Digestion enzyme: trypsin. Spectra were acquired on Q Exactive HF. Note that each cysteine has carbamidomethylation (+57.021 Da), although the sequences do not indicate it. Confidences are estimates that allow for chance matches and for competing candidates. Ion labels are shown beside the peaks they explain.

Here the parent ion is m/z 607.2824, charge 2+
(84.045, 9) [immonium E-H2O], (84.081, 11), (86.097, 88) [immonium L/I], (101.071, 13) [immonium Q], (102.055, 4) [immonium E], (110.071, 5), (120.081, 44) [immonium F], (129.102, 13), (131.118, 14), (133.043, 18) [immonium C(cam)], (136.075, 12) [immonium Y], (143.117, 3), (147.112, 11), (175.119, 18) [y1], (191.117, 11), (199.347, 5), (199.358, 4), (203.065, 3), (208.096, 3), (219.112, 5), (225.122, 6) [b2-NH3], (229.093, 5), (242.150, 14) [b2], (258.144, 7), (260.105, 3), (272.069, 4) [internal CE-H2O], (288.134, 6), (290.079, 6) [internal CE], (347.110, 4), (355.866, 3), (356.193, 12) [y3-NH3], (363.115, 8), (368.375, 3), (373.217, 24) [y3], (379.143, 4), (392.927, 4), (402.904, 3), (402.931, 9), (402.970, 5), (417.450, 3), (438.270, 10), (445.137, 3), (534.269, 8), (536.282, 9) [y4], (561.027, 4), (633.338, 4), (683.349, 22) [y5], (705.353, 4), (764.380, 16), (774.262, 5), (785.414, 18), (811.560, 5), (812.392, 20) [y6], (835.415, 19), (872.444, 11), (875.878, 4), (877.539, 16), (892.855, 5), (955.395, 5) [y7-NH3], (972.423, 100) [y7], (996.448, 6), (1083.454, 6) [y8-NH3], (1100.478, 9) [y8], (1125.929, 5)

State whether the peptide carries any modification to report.
The answer is no.

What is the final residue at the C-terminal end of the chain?
Residue: arginine (R).

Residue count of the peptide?
The peptide has 9 residues.

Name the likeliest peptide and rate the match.
IQCEFYPTR, fairly high, 90%

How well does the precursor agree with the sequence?
-7.8 ppm, based on a calculated m/z of 607.2871.

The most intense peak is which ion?
m/z 972.423 is due to y7, that is, the last 7 residues (CEFYPTR), charge 1+.